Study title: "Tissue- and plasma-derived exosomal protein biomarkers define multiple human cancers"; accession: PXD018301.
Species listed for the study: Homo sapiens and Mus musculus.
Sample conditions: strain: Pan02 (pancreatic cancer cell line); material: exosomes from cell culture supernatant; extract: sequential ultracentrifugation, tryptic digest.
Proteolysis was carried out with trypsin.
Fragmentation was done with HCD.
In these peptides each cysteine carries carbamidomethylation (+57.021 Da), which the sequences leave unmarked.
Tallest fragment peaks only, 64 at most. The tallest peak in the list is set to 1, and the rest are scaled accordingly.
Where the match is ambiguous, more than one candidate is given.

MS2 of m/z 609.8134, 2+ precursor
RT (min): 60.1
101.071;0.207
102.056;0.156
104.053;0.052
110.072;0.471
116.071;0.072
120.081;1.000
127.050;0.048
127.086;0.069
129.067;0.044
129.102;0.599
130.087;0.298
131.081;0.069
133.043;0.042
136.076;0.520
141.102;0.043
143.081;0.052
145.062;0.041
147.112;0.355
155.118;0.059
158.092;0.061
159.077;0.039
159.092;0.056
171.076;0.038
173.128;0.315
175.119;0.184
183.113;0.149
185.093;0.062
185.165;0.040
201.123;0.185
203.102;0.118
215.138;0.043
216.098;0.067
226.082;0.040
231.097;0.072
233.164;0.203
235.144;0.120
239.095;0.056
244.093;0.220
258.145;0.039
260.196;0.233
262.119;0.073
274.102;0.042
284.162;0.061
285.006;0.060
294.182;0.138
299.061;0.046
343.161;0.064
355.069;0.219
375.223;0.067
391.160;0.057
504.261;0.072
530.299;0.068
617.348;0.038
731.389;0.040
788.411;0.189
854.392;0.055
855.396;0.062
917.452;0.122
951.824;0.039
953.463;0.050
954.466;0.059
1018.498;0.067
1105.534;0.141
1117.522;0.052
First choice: LSTEGNLEDLK, very strong, 99%
Modifications: none
Calculated monoisotopic mass: 1217.6139 Da
Precursor error: -1.4 ppm
Bond coverage: 10 of 10
Measured neutral mass: 1217.612 Da
Order taken from the database: none
Interpreted peaks:
Imm-E	102.06
y1-H2O	129.10
y1-NH3	130.09
y1	147.11
a2	173.13
b2-H2O	183.11
b2	201.12
y2	260.20
b3-H2O	284.16
y3	375.22
y4	504.26
y5	617.35
y6	731.39
y7	788.41
y8	917.45
y9	1018.50
y10	1105.53